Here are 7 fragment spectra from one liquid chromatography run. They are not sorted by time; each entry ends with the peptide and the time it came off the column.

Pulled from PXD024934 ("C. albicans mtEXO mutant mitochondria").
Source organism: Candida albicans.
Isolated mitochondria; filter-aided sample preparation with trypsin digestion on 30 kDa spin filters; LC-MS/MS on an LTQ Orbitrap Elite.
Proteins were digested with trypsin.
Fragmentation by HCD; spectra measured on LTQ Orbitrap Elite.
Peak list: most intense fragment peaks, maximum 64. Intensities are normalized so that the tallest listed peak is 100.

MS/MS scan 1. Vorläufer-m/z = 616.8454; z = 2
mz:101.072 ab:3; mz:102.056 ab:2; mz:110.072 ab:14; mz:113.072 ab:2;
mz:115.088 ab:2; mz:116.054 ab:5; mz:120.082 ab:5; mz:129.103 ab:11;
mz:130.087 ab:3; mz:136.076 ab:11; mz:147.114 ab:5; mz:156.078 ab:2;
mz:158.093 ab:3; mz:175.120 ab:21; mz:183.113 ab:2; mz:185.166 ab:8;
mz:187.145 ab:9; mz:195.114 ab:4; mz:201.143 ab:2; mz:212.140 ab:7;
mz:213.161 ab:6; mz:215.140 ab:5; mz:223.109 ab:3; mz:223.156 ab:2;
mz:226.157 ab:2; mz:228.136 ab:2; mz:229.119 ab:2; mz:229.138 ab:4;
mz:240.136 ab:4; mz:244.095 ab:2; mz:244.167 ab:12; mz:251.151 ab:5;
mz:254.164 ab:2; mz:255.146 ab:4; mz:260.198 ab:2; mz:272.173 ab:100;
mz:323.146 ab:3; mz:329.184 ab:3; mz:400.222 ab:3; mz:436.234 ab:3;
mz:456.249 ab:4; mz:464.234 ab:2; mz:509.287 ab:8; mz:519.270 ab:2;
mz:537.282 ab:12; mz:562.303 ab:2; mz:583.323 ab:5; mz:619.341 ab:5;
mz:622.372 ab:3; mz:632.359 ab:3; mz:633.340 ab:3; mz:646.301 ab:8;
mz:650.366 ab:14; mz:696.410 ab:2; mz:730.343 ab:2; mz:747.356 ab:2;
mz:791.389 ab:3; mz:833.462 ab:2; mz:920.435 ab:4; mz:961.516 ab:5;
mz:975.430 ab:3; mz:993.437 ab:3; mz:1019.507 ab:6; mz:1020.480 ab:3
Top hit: TINAHLPVDPR
Match confidence: secure, 99%
Competing matches: -
Ions assigned:
mz:101.072 ab:3 none; mz:102.056 ab:2 none; mz:110.072 ab:14 H immonium; mz:113.072 ab:2 none;
mz:115.088 ab:2 none; mz:116.054 ab:5 none; mz:120.082 ab:5 none; mz:129.103 ab:11 none;
mz:130.087 ab:3 none; mz:136.076 ab:11 none; mz:147.114 ab:5 none; mz:156.078 ab:2 none;
mz:158.093 ab:3 y1-NH3; mz:175.120 ab:21 y1; mz:183.113 ab:2 none; mz:185.166 ab:8 none;
mz:187.145 ab:9 a2; mz:195.114 ab:4 none; mz:201.143 ab:2 none; mz:212.140 ab:7 none;
mz:213.161 ab:6 none; mz:215.140 ab:5 b2; mz:223.109 ab:3 none; mz:223.156 ab:2 internal-HL-CO;
mz:226.157 ab:2 none; mz:228.136 ab:2 internal-IN; mz:229.119 ab:2 none; mz:229.138 ab:4 none;
mz:240.136 ab:4 none; mz:244.095 ab:2 none; mz:244.167 ab:12 none; mz:251.151 ab:5 internal-HL;
mz:254.164 ab:2 y2-H2O; mz:255.146 ab:4 y2-NH3; mz:260.198 ab:2 none; mz:272.173 ab:100 y2;
mz:323.146 ab:3 internal-NAH; mz:329.184 ab:3 b3; mz:400.222 ab:3 b4; mz:436.234 ab:3 internal-INAH;
mz:456.249 ab:4 none; mz:464.234 ab:2 none; mz:509.287 ab:8 a5; mz:519.270 ab:2 b5-H2O;
mz:537.282 ab:12 b5; mz:562.303 ab:2 none; mz:583.323 ab:5 y5; mz:619.341 ab:5 none;
mz:622.372 ab:3 a6; mz:632.359 ab:3 b6-H2O; mz:633.340 ab:3 b6-NH3; mz:646.301 ab:8 none;
mz:650.366 ab:14 b6; mz:696.410 ab:2 y6; mz:730.343 ab:2 none; mz:747.356 ab:2 none;
mz:791.389 ab:3 none; mz:833.462 ab:2 y7; mz:920.435 ab:4 none; mz:961.516 ab:5 b9;
mz:975.430 ab:3 none; mz:993.437 ab:3 none; mz:1019.507 ab:6 none; mz:1020.480 ab:3 none
Recorded at 56.6 min

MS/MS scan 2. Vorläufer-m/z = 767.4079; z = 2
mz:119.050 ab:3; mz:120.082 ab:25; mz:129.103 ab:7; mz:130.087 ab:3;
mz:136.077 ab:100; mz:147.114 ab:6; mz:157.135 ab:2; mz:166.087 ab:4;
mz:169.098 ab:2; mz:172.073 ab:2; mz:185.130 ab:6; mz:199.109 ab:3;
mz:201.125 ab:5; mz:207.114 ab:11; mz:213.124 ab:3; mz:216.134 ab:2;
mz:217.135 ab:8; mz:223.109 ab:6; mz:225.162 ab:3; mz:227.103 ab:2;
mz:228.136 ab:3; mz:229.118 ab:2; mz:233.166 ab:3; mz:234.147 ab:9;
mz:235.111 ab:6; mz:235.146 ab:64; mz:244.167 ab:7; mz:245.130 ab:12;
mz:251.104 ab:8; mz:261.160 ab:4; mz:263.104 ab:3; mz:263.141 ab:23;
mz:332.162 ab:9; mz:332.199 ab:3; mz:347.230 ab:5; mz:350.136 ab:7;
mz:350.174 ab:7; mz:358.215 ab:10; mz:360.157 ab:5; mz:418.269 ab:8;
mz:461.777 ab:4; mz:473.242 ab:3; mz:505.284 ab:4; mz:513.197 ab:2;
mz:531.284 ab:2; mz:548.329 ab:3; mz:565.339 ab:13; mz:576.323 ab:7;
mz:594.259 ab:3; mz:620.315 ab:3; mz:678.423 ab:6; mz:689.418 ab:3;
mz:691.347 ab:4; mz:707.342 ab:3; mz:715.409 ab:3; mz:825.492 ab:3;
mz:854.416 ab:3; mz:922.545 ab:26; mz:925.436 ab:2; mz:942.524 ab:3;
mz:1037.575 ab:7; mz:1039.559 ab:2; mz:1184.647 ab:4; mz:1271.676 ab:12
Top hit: VYSFDPFIFALSK
Match confidence: secure, 99%
Competing matches: -
Ions assigned:
mz:119.050 ab:3 none; mz:120.082 ab:25 F immonium; mz:129.103 ab:7 y1-H2O; mz:130.087 ab:3 y1-NH3;
mz:136.077 ab:100 Y immonium; mz:147.114 ab:6 y1; mz:157.135 ab:2 internal-AL-CO; mz:166.087 ab:4 none;
mz:169.098 ab:2 none; mz:172.073 ab:2 none; mz:185.130 ab:6 internal-AL; mz:199.109 ab:3 none;
mz:201.125 ab:5 internal-LS; mz:207.114 ab:11 internal-SF-CO; mz:213.124 ab:3 none; mz:216.134 ab:2 y2-H2O;
mz:217.135 ab:8 none; mz:223.109 ab:6 internal-YS-CO; mz:225.162 ab:3 none; mz:227.103 ab:2 none;
mz:228.136 ab:3 none; mz:229.118 ab:2 none; mz:233.166 ab:3 internal-FI-CO; mz:234.147 ab:9 y2;
mz:235.111 ab:6 internal-SF; mz:235.146 ab:64 a2; mz:244.167 ab:7 none; mz:245.130 ab:12 b2-H2O;
mz:251.104 ab:8 internal-YS; mz:261.160 ab:4 internal-FI; mz:263.104 ab:3 internal-FD; mz:263.141 ab:23 b2;
mz:332.162 ab:9 b3-H2O; mz:332.199 ab:3 internal-IFA; mz:347.230 ab:5 y3; mz:350.136 ab:7 internal-SFD;
mz:350.174 ab:7 b3; mz:358.215 ab:10 internal-PFI; mz:360.157 ab:5 internal-FDP; mz:418.269 ab:8 y4;
mz:461.777 ab:4 y8²⁺; mz:473.242 ab:3 internal-DPFI; mz:505.284 ab:4 internal-PFIF; mz:513.197 ab:2 none;
mz:531.284 ab:2 none; mz:548.329 ab:3 none; mz:565.339 ab:13 y5; mz:576.323 ab:7 internal-PFIFA;
mz:594.259 ab:3 b5-H2O; mz:620.315 ab:3 none; mz:678.423 ab:6 y6; mz:689.418 ab:3 none;
mz:691.347 ab:4 none; mz:707.342 ab:3 none; mz:715.409 ab:3 none; mz:825.492 ab:3 y7;
mz:854.416 ab:3 none; mz:922.545 ab:26 y8; mz:925.436 ab:2 none; mz:942.524 ab:3 none;
mz:1037.575 ab:7 y9; mz:1039.559 ab:2 none; mz:1184.647 ab:4 y10; mz:1271.676 ab:12 y11
Recorded at 160.6 min

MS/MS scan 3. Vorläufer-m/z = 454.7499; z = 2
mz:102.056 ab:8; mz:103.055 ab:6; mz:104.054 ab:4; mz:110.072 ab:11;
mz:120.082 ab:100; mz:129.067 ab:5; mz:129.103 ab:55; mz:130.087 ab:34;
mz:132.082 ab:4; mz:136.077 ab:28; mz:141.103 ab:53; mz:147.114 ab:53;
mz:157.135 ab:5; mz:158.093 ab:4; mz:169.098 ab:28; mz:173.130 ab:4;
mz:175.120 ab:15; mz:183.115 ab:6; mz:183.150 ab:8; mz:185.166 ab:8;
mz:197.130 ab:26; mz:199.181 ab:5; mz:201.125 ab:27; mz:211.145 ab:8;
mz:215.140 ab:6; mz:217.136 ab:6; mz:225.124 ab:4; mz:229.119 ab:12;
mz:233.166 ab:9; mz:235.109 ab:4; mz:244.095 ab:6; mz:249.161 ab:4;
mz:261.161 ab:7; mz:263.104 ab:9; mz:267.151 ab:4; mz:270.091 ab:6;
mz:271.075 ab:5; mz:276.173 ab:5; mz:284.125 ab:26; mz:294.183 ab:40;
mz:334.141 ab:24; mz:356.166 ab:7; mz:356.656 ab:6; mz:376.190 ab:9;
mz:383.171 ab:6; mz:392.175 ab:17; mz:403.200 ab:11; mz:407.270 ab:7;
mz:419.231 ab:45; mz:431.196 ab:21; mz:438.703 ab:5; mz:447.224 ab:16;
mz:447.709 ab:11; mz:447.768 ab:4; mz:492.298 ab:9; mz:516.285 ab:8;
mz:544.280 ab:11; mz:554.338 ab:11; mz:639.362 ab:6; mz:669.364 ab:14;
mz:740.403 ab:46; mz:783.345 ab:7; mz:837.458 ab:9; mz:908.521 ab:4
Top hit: APADFLFK
Match confidence: secure, 99%
Competing matches: -
Ions assigned:
mz:102.056 ab:8 none; mz:103.055 ab:6 none; mz:104.054 ab:4 none; mz:110.072 ab:11 none;
mz:120.082 ab:100 F immonium; mz:129.067 ab:5 none; mz:129.103 ab:55 y1-H2O; mz:130.087 ab:34 y1-NH3;
mz:132.082 ab:4 none; mz:136.077 ab:28 none; mz:141.103 ab:53 a2; mz:147.114 ab:53 y1;
mz:157.135 ab:5 none; mz:158.093 ab:4 none; mz:169.098 ab:28 b2; mz:173.130 ab:4 none;
mz:175.120 ab:15 none; mz:183.115 ab:6 none; mz:183.150 ab:8 none; mz:185.166 ab:8 none;
mz:197.130 ab:26 none; mz:199.181 ab:5 none; mz:201.125 ab:27 none; mz:211.145 ab:8 none;
mz:215.140 ab:6 none; mz:217.136 ab:6 none; mz:225.124 ab:4 none; mz:229.119 ab:12 none;
mz:233.166 ab:9 internal-FL-CO; mz:235.109 ab:4 internal-DF-CO; mz:244.095 ab:6 none; mz:249.161 ab:4 none;
mz:261.161 ab:7 internal-FL; mz:263.104 ab:9 internal-DF; mz:267.151 ab:4 none; mz:270.091 ab:6 none;
mz:271.075 ab:5 none; mz:276.173 ab:5 y2-H2O; mz:284.125 ab:26 internal-PAD; mz:294.183 ab:40 y2;
mz:334.141 ab:24 internal-ADF; mz:356.166 ab:7 none; mz:356.656 ab:6 none; mz:376.190 ab:9 internal-DFL;
mz:383.171 ab:6 none; mz:392.175 ab:17 none; mz:403.200 ab:11 none; mz:407.270 ab:7 y3;
mz:419.231 ab:45 y7²⁺; mz:431.196 ab:21 internal-PADF; mz:438.703 ab:5 none; mz:447.224 ab:16 internal-ADFL;
mz:447.709 ab:11 none; mz:447.768 ab:4 none; mz:492.298 ab:9 none; mz:516.285 ab:8 none;
mz:544.280 ab:11 internal-PADFL; mz:554.338 ab:11 y4; mz:639.362 ab:6 none; mz:669.364 ab:14 y5;
mz:740.403 ab:46 y6; mz:783.345 ab:7 none; mz:837.458 ab:9 y7; mz:908.521 ab:4 none
Recorded at 93.6 min

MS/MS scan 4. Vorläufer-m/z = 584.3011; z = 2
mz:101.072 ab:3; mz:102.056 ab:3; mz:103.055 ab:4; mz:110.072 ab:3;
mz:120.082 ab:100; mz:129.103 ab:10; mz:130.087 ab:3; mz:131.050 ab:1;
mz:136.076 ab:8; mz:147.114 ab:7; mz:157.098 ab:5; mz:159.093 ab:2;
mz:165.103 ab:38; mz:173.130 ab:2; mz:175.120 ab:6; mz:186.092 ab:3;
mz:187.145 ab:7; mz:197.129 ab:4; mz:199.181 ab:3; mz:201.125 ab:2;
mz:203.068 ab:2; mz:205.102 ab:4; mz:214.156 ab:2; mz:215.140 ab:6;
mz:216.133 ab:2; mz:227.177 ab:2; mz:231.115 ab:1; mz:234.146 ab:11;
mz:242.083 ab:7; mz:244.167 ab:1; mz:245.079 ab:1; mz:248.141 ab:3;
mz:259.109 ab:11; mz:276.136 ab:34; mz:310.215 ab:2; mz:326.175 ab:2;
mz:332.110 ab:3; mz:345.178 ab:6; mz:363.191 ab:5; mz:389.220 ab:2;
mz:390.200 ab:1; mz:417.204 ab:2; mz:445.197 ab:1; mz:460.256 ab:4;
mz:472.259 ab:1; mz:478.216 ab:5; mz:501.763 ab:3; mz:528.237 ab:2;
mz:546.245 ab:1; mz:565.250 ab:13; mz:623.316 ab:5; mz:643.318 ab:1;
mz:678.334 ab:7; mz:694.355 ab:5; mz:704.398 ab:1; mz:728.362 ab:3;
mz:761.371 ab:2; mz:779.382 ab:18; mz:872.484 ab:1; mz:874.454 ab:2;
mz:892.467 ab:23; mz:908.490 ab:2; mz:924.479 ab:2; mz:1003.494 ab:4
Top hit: FQITLSDESK
Match confidence: secure, 99%
Competing matches: -
Ions assigned:
mz:101.072 ab:3 Q immonium; mz:102.056 ab:3 E immonium; mz:103.055 ab:4 none; mz:110.072 ab:3 none;
mz:120.082 ab:100 F immonium; mz:129.103 ab:10 y1-H2O; mz:130.087 ab:3 y1-NH3; mz:131.050 ab:1 none;
mz:136.076 ab:8 none; mz:147.114 ab:7 y1; mz:157.098 ab:5 none; mz:159.093 ab:2 none;
mz:165.103 ab:38 none; mz:173.130 ab:2 internal-LS-CO; mz:175.120 ab:6 none; mz:186.092 ab:3 none;
mz:187.145 ab:7 internal-IT-CO; mz:197.129 ab:4 internal-IT-H2O; mz:199.181 ab:3 none; mz:201.125 ab:2 internal-LS;
mz:203.068 ab:2 internal-SD; mz:205.102 ab:4 none; mz:214.156 ab:2 none; mz:215.140 ab:6 internal-IT;
mz:216.133 ab:2 y2-H2O; mz:227.177 ab:2 none; mz:231.115 ab:1 none; mz:234.146 ab:11 y2;
mz:242.083 ab:7 none; mz:244.167 ab:1 none; mz:245.079 ab:1 internal-DE; mz:248.141 ab:3 a2;
mz:259.109 ab:11 b2-NH3; mz:276.136 ab:34 b2; mz:310.215 ab:2 none; mz:326.175 ab:2 none;
mz:332.110 ab:3 internal-SDE; mz:345.178 ab:6 y3-H2O; mz:363.191 ab:5 y3; mz:389.220 ab:2 b3;
mz:390.200 ab:1 none; mz:417.204 ab:2 none; mz:445.197 ab:1 internal-LSDE; mz:460.256 ab:4 none;
mz:472.259 ab:1 b4-H2O; mz:478.216 ab:5 y4; mz:501.763 ab:3 y9-H2O²⁺; mz:528.237 ab:2 none;
mz:546.245 ab:1 none; mz:565.250 ab:13 y5; mz:623.316 ab:5 none; mz:643.318 ab:1 none;
mz:678.334 ab:7 y6; mz:694.355 ab:5 none; mz:704.398 ab:1 none; mz:728.362 ab:3 none;
mz:761.371 ab:2 y7-H2O; mz:779.382 ab:18 y7; mz:872.484 ab:1 none; mz:874.454 ab:2 y8-H2O;
mz:892.467 ab:23 y8; mz:908.490 ab:2 none; mz:924.479 ab:2 none; mz:1003.494 ab:4 y9-NH3
Recorded at 74.7 min

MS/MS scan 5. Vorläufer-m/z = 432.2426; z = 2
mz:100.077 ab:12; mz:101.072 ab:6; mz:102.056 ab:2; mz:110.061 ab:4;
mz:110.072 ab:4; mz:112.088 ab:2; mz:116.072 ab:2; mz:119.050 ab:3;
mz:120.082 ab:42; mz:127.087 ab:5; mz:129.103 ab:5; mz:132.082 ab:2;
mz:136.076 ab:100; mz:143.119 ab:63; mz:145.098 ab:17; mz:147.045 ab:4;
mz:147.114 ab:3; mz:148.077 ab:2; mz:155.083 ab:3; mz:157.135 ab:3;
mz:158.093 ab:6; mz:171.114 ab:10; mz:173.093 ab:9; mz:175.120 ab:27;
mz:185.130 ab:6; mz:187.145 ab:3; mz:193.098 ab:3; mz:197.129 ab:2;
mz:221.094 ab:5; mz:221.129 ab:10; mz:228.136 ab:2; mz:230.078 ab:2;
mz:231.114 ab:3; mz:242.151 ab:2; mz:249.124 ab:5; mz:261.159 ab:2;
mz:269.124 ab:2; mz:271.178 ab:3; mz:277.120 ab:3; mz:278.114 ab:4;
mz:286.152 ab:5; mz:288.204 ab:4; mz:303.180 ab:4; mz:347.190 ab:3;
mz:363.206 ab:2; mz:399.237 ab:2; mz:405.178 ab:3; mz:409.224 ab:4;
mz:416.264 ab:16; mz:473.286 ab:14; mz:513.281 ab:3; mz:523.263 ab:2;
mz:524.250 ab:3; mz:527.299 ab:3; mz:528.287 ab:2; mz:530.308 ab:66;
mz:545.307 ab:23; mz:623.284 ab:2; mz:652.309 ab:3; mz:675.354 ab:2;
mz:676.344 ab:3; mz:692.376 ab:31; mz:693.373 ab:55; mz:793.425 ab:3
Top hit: GLYGGLQR
Match confidence: secure, 99%
Competing matches: -
Ions assigned:
mz:100.077 ab:12 none; mz:101.072 ab:6 Q immonium; mz:102.056 ab:2 none; mz:110.061 ab:4 none;
mz:110.072 ab:4 none; mz:112.088 ab:2 R-NH3 immonium; mz:116.072 ab:2 none; mz:119.050 ab:3 none;
mz:120.082 ab:42 none; mz:127.087 ab:5 none; mz:129.103 ab:5 none; mz:132.082 ab:2 none;
mz:136.076 ab:100 Y immonium; mz:143.119 ab:63 a2; mz:145.098 ab:17 none; mz:147.045 ab:4 none;
mz:147.114 ab:3 none; mz:148.077 ab:2 none; mz:155.083 ab:3 none; mz:157.135 ab:3 none;
mz:158.093 ab:6 y1-NH3; mz:171.114 ab:10 b2; mz:173.093 ab:9 none; mz:175.120 ab:27 y1;
mz:185.130 ab:6 none; mz:187.145 ab:3 none; mz:193.098 ab:3 internal-YG-CO; mz:197.129 ab:2 none;
mz:221.094 ab:5 internal-YG; mz:221.129 ab:10 none; mz:228.136 ab:2 internal-GGL; mz:230.078 ab:2 none;
mz:231.114 ab:3 none; mz:242.151 ab:2 internal-LQ; mz:249.124 ab:5 none; mz:261.159 ab:2 none;
mz:269.124 ab:2 none; mz:271.178 ab:3 none; mz:277.120 ab:3 none; mz:278.114 ab:4 internal-YGG;
mz:286.152 ab:5 y2-NH3; mz:288.204 ab:4 none; mz:303.180 ab:4 y2; mz:347.190 ab:3 y6²⁺;
mz:363.206 ab:2 none; mz:399.237 ab:2 y3-NH3; mz:405.178 ab:3 none; mz:409.224 ab:4 none;
mz:416.264 ab:16 y3; mz:473.286 ab:14 y4; mz:513.281 ab:3 y5-NH3; mz:523.263 ab:2 none;
mz:524.250 ab:3 none; mz:527.299 ab:3 none; mz:528.287 ab:2 none; mz:530.308 ab:66 y5;
mz:545.307 ab:23 none; mz:623.284 ab:2 none; mz:652.309 ab:3 none; mz:675.354 ab:2 none;
mz:676.344 ab:3 y6-NH3; mz:692.376 ab:31 none; mz:693.373 ab:55 y6; mz:793.425 ab:3 none
Recorded at 43.8 min

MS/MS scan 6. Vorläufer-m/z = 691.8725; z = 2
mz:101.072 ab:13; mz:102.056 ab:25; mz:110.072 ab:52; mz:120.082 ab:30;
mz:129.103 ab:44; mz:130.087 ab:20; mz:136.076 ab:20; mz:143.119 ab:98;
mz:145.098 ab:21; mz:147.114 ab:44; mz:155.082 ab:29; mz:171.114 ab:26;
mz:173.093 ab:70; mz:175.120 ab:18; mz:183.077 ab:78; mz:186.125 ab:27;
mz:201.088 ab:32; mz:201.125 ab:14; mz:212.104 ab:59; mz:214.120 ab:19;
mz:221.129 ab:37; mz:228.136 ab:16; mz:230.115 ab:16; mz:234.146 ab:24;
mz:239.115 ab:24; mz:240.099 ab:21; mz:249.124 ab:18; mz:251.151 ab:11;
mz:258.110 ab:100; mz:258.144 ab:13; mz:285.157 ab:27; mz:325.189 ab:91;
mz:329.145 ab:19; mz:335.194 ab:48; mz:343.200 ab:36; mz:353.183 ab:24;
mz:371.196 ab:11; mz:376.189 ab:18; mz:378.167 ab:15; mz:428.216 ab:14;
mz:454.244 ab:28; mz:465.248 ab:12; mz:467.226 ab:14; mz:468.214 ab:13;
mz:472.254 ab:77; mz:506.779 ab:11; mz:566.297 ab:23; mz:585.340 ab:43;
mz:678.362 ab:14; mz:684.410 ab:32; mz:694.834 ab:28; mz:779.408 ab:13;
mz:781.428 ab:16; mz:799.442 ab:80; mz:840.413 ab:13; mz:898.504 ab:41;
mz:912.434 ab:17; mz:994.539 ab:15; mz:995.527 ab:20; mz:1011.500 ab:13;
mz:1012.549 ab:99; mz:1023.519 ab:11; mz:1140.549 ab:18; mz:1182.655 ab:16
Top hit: EAGINVDVLHTSK
Match confidence: secure, 99%
Competing matches: -
Ions assigned:
mz:101.072 ab:13 none; mz:102.056 ab:25 a1; mz:110.072 ab:52 H immonium; mz:120.082 ab:30 none;
mz:129.103 ab:44 y1-H2O; mz:130.087 ab:20 y1-NH3; mz:136.076 ab:20 none; mz:143.119 ab:98 internal-GI-CO;
mz:145.098 ab:21 none; mz:147.114 ab:44 y1; mz:155.082 ab:29 none; mz:171.114 ab:26 internal-GI;
mz:173.093 ab:70 a2; mz:175.120 ab:18 none; mz:183.077 ab:78 b2-H2O; mz:186.125 ab:27 internal-NV-CO;
mz:201.088 ab:32 b2; mz:201.125 ab:14 none; mz:212.104 ab:59 none; mz:214.120 ab:19 internal-NV;
mz:221.129 ab:37 none; mz:228.136 ab:16 internal-IN; mz:230.115 ab:16 a3; mz:234.146 ab:24 y2;
mz:239.115 ab:24 internal-HT; mz:240.099 ab:21 b3-H2O; mz:249.124 ab:18 none; mz:251.151 ab:11 internal-LH;
mz:258.110 ab:100 b3; mz:258.144 ab:13 none; mz:285.157 ab:27 internal-GIN; mz:325.189 ab:91 none;
mz:329.145 ab:19 internal-NVD; mz:335.194 ab:48 y3; mz:343.200 ab:36 a4; mz:353.183 ab:24 b4-H2O;
mz:371.196 ab:11 b4; mz:376.189 ab:18 none; mz:378.167 ab:15 none; mz:428.216 ab:14 internal-NVDV;
mz:454.244 ab:28 y4-H2O; mz:465.248 ab:12 internal-DVLH; mz:467.226 ab:14 b5-H2O; mz:468.214 ab:13 b5-NH3;
mz:472.254 ab:77 y4; mz:506.779 ab:11 y9²⁺; mz:566.297 ab:23 b6-H2O; mz:585.340 ab:43 y5;
mz:678.362 ab:14 none; mz:684.410 ab:32 y6; mz:694.834 ab:28 none; mz:779.408 ab:13 none;
mz:781.428 ab:16 y7-H2O; mz:799.442 ab:80 y7; mz:840.413 ab:13 none; mz:898.504 ab:41 y8;
mz:912.434 ab:17 none; mz:994.539 ab:15 y9-H2O; mz:995.527 ab:20 y9-NH3; mz:1011.500 ab:13 none;
mz:1012.549 ab:99 y9; mz:1023.519 ab:11 none; mz:1140.549 ab:18 none; mz:1182.655 ab:16 y11
Recorded at 66.0 min

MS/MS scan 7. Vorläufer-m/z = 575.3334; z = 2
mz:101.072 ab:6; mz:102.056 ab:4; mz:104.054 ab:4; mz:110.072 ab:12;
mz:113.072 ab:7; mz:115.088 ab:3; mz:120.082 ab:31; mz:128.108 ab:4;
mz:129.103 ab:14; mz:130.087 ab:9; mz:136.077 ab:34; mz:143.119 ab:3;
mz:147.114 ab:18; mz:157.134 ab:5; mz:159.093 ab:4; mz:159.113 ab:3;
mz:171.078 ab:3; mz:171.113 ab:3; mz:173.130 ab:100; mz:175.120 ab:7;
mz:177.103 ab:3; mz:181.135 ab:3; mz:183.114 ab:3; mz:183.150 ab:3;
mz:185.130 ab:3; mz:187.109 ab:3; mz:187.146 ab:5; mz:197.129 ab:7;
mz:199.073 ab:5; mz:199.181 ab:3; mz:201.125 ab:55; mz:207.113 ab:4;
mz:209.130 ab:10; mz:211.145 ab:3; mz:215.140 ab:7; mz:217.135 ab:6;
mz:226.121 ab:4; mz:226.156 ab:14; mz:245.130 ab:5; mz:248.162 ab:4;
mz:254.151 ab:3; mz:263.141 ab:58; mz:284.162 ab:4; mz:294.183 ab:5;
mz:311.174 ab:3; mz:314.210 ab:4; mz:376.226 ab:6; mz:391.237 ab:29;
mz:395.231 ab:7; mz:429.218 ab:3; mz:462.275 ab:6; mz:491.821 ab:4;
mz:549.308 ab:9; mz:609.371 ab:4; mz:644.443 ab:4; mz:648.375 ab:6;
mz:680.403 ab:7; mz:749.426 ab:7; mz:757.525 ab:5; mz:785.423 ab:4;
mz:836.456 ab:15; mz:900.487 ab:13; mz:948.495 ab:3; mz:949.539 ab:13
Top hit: SILSTVSAPFK
Match confidence: secure, 99%
Competing matches: -
Ions assigned:
mz:101.072 ab:6 none; mz:102.056 ab:4 none; mz:104.054 ab:4 none; mz:110.072 ab:12 none;
mz:113.072 ab:7 none; mz:115.088 ab:3 none; mz:120.082 ab:31 F immonium; mz:128.108 ab:4 none;
mz:129.103 ab:14 y1-H2O; mz:130.087 ab:9 y1-NH3; mz:136.077 ab:34 none; mz:143.119 ab:3 none;
mz:147.114 ab:18 y1; mz:157.134 ab:5 none; mz:159.093 ab:4 none; mz:159.113 ab:3 internal-VS-CO;
mz:171.078 ab:3 none; mz:171.113 ab:3 none; mz:173.130 ab:100 a2; mz:175.120 ab:7 none;
mz:177.103 ab:3 none; mz:181.135 ab:3 none; mz:183.114 ab:3 b2-H2O; mz:183.150 ab:3 none;
mz:185.130 ab:3 none; mz:187.109 ab:3 internal-VS; mz:187.146 ab:5 none; mz:197.129 ab:7 none;
mz:199.073 ab:5 none; mz:199.181 ab:3 none; mz:201.125 ab:55 b2; mz:207.113 ab:4 none;
mz:209.130 ab:10 none; mz:211.145 ab:3 none; mz:215.140 ab:7 none; mz:217.135 ab:6 internal-PF-CO;
mz:226.121 ab:4 none; mz:226.156 ab:14 none; mz:245.130 ab:5 internal-PF; mz:248.162 ab:4 none;
mz:254.151 ab:3 none; mz:263.141 ab:58 none; mz:284.162 ab:4 none; mz:294.183 ab:5 y2;
mz:311.174 ab:3 none; mz:314.210 ab:4 b3; mz:376.226 ab:6 none; mz:391.237 ab:29 y3;
mz:395.231 ab:7 none; mz:429.218 ab:3 none; mz:462.275 ab:6 y4; mz:491.821 ab:4 none;
mz:549.308 ab:9 y5; mz:609.371 ab:4 none; mz:644.443 ab:4 none; mz:648.375 ab:6 y6;
mz:680.403 ab:7 none; mz:749.426 ab:7 y7; mz:757.525 ab:5 none; mz:785.423 ab:4 none;
mz:836.456 ab:15 y8; mz:900.487 ab:13 none; mz:948.495 ab:3 none; mz:949.539 ab:13 y9
Recorded at 104.6 min